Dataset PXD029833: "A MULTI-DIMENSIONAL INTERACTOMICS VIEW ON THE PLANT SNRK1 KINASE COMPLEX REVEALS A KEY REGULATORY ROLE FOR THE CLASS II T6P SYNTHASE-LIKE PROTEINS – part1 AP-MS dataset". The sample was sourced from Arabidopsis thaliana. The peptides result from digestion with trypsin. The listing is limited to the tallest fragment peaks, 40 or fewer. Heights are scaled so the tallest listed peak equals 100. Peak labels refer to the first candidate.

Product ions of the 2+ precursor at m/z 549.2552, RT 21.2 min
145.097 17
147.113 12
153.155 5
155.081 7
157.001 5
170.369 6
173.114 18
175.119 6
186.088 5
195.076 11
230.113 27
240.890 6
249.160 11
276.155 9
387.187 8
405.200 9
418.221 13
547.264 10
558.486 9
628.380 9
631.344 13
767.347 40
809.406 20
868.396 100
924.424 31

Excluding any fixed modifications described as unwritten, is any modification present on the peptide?
No reportable modification.

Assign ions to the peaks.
{"y1 +R": 175.119, "y3 +WG": 418.221, "y4 +E": 547.264, "y6 +GY": 767.347, "y7 +T": 868.396, "b2 +TQ": 230.113}

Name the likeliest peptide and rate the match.
TQTGYEWGR
Reliability: 0.99
Could also be: none close

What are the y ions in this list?
y1, y3, y4, y6 and y7.